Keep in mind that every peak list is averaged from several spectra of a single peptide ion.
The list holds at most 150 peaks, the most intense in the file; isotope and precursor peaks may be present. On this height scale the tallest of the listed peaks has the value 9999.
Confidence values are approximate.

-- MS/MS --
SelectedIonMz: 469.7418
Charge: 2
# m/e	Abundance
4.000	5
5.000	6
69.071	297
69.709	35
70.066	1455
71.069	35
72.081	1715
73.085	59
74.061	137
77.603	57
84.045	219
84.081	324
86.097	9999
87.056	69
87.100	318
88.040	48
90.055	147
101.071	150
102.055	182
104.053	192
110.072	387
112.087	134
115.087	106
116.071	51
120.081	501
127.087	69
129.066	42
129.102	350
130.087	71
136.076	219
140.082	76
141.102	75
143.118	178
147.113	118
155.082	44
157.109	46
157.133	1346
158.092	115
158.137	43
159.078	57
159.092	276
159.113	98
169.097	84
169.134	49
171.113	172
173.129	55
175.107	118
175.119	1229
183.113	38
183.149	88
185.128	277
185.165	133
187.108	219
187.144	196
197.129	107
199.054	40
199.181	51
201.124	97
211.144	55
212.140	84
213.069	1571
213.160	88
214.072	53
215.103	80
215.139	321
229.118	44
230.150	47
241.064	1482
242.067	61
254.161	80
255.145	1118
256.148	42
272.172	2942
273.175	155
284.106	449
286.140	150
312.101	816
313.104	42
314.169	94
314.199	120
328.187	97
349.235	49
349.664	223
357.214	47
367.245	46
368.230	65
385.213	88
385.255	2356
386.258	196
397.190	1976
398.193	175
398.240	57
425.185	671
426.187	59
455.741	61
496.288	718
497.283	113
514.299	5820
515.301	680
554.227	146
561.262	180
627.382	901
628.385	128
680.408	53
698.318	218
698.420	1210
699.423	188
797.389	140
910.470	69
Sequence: C[Pyro-carbamidomethyl]PAIEIPR
Match probability: 99%
Other candidates: none close
Modifications: cyclised carbamidomethylation on C1 | Share of listed intensity explained: 81% | Cleavages seen: 7 of 7 | Protein match: Uncharacterized protein YccU (yccU, P75874) | Protein positions: 125-132 | Stretches of unproven order: none
Peak annotations: 70.07 = P immonium, 71.07 = P immonium 13C, 84.05 = E-H2O immonium, 86.10 = L/I immonium, 87.10 = L/I immonium 13C, 102.06 = E immonium, 112.09 = R-NH3 immonium, 141.10 = internal PA-CO, 157.11 = y1-H2O, 157.13 = internal AI-CO, 158.09 = y1-NH3, 158.14 = internal AI-CO 13C, 169.10 = internal PA, 175.12 = y1, 183.15 = internal IP-CO, 185.13 = internal AI, 211.14 = internal IP, 213.07 = a2, 214.07 = a2 13C, 241.06 = b2, 242.07 = b2 13C, 254.16 = y2-H2O, 255.15 = y2-NH3, 256.15 = y2-NH3 13C, 272.17 = y2, 273.18 = y2 13C, 284.11 = a3, 312.10 = b3, 313.10 = b3 13C, 314.17 = internal AIE, 367.25 = y3-H2O, 368.23 = y3-NH3, 385.26 = y3, 386.26 = y3 13C, 397.19 = a4, 398.19 = a4 13C, 398.24 = y7++, 425.19 = b4, 426.19 = b4 13C, 496.29 = y4-H2O, 497.28 = y4-H2O 13C, 514.30 = y4, 515.30 = y4 13C, 554.23 = b5, 627.38 = y5, 628.39 = y5 13C, 680.41 = y6-H2O, 698.42 = y6, 699.42 = y6 13C

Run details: Organism: Escherichia coli. Note that fragmentation was by HCD.